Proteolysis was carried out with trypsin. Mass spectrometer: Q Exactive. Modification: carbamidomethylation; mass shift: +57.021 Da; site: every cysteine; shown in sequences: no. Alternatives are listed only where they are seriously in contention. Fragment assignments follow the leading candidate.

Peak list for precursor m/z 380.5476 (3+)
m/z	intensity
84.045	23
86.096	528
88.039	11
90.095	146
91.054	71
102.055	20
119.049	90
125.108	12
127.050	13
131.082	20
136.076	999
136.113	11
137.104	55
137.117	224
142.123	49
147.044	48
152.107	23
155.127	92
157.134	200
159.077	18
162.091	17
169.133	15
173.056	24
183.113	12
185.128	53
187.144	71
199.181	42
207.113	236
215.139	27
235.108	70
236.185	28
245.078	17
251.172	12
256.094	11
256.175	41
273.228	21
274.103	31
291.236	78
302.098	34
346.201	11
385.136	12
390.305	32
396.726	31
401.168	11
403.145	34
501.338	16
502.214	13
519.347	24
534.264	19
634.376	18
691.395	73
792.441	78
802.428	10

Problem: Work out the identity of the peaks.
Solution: 155.13 is y1 +K[Label:13C(6)15N(2)], 291.24 is y2 +K[Label:13C(6)15N(2)], 390.31 is y3 +V, 519.35 is y4 +E, 634.38 is y5 +D, 691.40 is y6 +G, 346.20 is y6 2+, 792.44 is y7 +T, 396.73 is y7 2+, 235.11 is b2 +YA, 137.12 is y1-H2O, 273.23 is y2-H2O, 187.14 is y3-NH3 2+, 501.34 is y4-H2O, 251.17 is y4-H2O 2+, 207.11 is a2, 131.08 is int(TG-CO), 157.13 is int(AL-CO), 159.08 is int(TG), 173.06 is int(GD), 185.13 is int(AL), 215.14 is int(LT), 236.19 is int(VK[Label:13C(6)15N(2)]), 245.08 is int(DE), 256.09 is int(TGD-H2O), 274.10 is int(TGD), 302.10 is int(GDE), 401.17 is int(GDEV), 403.15 is int(TGDE), 84.05 is immonium E-H2O, 86.10 is immonium L/I, 88.04 is immonium D, 102.06 is immonium E, 136.08 is immonium Y

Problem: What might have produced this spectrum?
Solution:
#1 YALTGDEVK[Label:13C(6)15N(2)]K[Label:13C(6)15N(2)], probability 99%

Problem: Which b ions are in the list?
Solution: b2.

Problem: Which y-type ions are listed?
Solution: y1, y2, y3, y4, y5, y6 and y7.

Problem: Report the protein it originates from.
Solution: Small ribosomal subunit protein eS4, X isoform (RPS4X, P62701), residues 54 to 63 (other genes whose proteins hold it: 2).

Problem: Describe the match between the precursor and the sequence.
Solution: Theory gives m/z 380.5474; the error is then +0.4 ppm.